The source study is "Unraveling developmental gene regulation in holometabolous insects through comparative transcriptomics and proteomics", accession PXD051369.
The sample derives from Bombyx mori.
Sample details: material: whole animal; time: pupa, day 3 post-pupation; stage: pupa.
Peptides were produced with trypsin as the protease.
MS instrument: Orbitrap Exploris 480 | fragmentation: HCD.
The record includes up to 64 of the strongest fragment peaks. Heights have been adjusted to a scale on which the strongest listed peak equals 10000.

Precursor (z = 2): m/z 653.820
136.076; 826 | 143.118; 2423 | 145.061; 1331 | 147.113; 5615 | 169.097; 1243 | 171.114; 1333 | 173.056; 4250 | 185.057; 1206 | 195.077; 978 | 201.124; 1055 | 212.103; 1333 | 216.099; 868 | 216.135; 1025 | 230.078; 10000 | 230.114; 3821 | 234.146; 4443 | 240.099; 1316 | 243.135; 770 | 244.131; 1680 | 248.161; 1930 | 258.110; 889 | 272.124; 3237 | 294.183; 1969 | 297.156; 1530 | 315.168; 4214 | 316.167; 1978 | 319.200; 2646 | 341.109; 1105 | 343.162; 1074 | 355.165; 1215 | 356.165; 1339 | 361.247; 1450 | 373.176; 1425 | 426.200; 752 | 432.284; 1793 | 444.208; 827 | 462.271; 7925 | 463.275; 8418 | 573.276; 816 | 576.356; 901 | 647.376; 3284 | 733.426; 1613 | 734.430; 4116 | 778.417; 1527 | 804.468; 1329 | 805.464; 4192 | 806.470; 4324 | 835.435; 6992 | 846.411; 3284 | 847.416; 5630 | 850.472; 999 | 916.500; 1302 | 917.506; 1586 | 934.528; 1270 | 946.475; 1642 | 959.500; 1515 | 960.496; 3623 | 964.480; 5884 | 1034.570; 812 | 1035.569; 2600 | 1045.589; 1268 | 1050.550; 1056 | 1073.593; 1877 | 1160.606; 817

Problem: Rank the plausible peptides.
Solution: N[Deamidated]GGLEGMSQLATK - high

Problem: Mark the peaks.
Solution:
a(2)+	145.061
y(1)+	147.113
b(2)+	173.056
b(3)+	230.078
y(2)+	248.161
a(4)+	315.168
y(3)+	319.200
b(4)+	343.162
y(4)+	432.284
y(6)+	647.376
y(7)+	778.417
y(8)+	835.435
y(9)-H2O+	946.475
y(9)+	964.480